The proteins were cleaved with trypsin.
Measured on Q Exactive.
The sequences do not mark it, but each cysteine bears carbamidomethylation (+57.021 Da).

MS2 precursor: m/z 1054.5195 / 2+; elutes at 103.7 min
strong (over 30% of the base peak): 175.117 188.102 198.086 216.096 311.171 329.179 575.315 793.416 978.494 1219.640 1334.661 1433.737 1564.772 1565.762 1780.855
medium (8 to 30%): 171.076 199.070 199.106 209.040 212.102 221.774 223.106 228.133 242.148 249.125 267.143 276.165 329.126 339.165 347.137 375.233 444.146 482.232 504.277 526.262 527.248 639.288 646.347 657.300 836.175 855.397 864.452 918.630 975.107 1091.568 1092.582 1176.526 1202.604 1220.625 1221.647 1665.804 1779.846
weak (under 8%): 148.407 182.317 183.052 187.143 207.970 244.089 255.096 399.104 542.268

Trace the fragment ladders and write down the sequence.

With m/z 1054.5195 and charge 2+, the precursor has a neutral mass of 2107.024 Da.

y series from the C-terminal end, starting value H2O + H+ (19.018):
y1 175.117: +156.099 = R
y2 276.165: +101.048 = T
y3 375.233: +99.068 = V
y4 504.277: +129.044 = E
y5 575.315: +71.038 = A
y6 646.347: +71.032 = A
y7 793.416: +147.069 = F
y8 864.452: +71.036 = A
y9 978.494: +114.042 = N
y10 1091.568: +113.074 = L/I
y11 1219.640: +128.072 = Q
y12 1334.661: +115.021 = D
y13 1433.737: +99.076 = V
y14 1564.772: +131.035 = M
y15 1665.804: +101.032 = T
y16 1779.846: +114.042 = N
Taking the last y ion from MH+ leaves 328.19 = an open gap

b fragments, read from the N-terminus, starting with one proton (1.007):
b2 216.096: +215.089 = a gap, perhaps N + T, or Q + S
b3 329.179: +113.083 = L/I

From these steps alone: <gap 215.089>LNTMVDQLNAFAAEVTR. I and L are not distinguished.

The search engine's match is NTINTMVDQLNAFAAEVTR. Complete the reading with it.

- NT: calculated 215.091, observed 215.089
Peptide mass: 2107.037 Da (calculated).

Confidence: high
Assigned peaks:
* 1334.66 = y12
* 216.10 = b2
* 1433.74 = y13
* 978.49 = y9
* 1219.64 = y11
* 329.18 = b3
* 198.09 = b2-H2O
* 311.17 = b3-H2O
* 575.32 = y5
* 188.10 = a2
* 1564.77 = y14
* 1780.86 = y16 13C
* 175.12 = y1
* 793.42 = y7
* 646.35 = y6
* 1091.57 = y10
* 1665.80 = y15
* 375.23 = y3
* 276.17 = y2
* 1202.60 = y11-NH3
* 1779.85 = y16
* 864.45 = y8
* 504.28 = y4
* 526.26 = b5-H2O
* 527.25 = b5-NH3
* 657.30 = b6-H2O
* 347.14 = NTM internal
* 228.13 = IN internal
* 329.13 = NTM-H2O internal
* 242.15 = QL internal
* 199.07 = b2-NH3
* 244.09 = DQ internal